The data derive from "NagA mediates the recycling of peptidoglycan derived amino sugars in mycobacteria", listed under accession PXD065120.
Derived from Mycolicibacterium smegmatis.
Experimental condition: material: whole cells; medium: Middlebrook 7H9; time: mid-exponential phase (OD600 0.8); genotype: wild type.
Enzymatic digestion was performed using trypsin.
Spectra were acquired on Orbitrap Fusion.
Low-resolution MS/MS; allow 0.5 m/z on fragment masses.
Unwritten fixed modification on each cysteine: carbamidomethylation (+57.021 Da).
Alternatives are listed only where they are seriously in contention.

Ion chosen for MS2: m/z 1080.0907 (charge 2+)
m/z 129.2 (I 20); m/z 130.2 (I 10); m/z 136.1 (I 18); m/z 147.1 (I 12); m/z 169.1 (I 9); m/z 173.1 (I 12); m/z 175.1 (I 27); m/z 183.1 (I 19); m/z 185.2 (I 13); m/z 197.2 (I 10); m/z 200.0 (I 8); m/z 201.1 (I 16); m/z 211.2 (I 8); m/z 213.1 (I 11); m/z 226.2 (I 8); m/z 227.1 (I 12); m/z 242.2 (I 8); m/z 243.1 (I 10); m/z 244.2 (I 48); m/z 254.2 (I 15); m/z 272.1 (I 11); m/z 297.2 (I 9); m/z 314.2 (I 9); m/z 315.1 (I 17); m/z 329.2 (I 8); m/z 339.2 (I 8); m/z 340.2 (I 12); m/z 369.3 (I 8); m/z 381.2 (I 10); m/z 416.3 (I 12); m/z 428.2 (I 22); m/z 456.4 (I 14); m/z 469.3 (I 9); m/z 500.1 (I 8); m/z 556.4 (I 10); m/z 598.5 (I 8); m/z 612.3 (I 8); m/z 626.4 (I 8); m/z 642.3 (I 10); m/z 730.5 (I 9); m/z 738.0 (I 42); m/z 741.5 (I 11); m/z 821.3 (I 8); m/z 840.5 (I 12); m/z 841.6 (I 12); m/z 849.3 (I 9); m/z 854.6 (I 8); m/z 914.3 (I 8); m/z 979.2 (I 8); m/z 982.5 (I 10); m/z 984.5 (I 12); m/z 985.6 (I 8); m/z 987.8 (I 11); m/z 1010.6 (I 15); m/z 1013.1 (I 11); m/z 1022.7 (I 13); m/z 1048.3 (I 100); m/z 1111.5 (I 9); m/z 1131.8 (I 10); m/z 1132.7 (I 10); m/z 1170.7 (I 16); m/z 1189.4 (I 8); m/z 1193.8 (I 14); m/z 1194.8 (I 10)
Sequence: RVGDITVVAVTGTVDM(+15.99)LTAPK, firm, 99%
Modified residues: oxidation on M16; Calculated mass: 2158.1668 Da; Matched intensity: 37%; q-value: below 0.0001; From protein: Anti-sigma factor antagonist (MSMEG_6127, A0R5B0); Residues whose order the peaks leave open: R1-D4, I5-T6, A9-V10, G12-L17
Ions assigned: 147.1 -> y1, 244.2 -> y2, 315.1 -> y3, 416.3 -> y4, 1048.3 -> y10, 428.2 -> b4, 642.3 -> b6, 741.5 -> b7, 840.5 -> b8, 1010.6 -> b10, 556.4 -> b11++, 226.2 -> y2-H2O, 227.1 -> y2-NH3, 297.2 -> y3-H2O, 626.4 -> b13-H2O++, 129.2 -> a1